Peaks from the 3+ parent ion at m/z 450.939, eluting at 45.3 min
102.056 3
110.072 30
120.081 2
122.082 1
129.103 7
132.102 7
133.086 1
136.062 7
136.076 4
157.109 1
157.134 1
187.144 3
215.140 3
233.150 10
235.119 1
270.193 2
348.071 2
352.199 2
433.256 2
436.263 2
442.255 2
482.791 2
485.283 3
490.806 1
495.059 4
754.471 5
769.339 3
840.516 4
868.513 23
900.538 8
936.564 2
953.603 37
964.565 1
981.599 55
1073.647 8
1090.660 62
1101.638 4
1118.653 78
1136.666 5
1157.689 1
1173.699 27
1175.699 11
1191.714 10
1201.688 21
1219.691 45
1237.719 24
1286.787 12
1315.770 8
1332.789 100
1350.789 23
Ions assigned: [(132.102, "y1"), (233.150, "y2"), (270.193, "b2"), (485.283, "b4"), (754.471, "b6"), (868.513, "b7"), (981.599, "b8"), (1118.653, "b9"), (215.140, "y2-H2O"), (352.199, "y3-H2O"), (964.565, "b8-NH3"), (482.791, "b8-NH3++"), (1101.638, "b9-NH3"), (1201.688, "b10-H2O"), (840.516, "a7"), (953.603, "a8"), (1090.660, "a9"), (110.072, "immonium H")]
Plausible peptides:
- RLQSLRNIHTL: confident, 99%
Modifications: none; Chemical formula: C58H103N21O16; Calculated mass: 1349.7892 Da; Intensity explained: 51%; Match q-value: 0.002; Protein: E3 ubiquitin-protein ligase synoviolin (SYVN1, Q86TM6); Order not shown by the fragments: R1-L2, Q3-S4, L5-R6

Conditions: The biological material was derived from Homo sapiens. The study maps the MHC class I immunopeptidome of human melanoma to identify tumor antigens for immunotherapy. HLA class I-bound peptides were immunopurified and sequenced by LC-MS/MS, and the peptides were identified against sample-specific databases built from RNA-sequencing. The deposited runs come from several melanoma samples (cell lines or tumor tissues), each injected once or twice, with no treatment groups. Conditions of this sample: extract: MHC class I immunoprecipitated peptides. Data were acquired on peptides that had not been treated with a protease. MS instrument: orbitrap.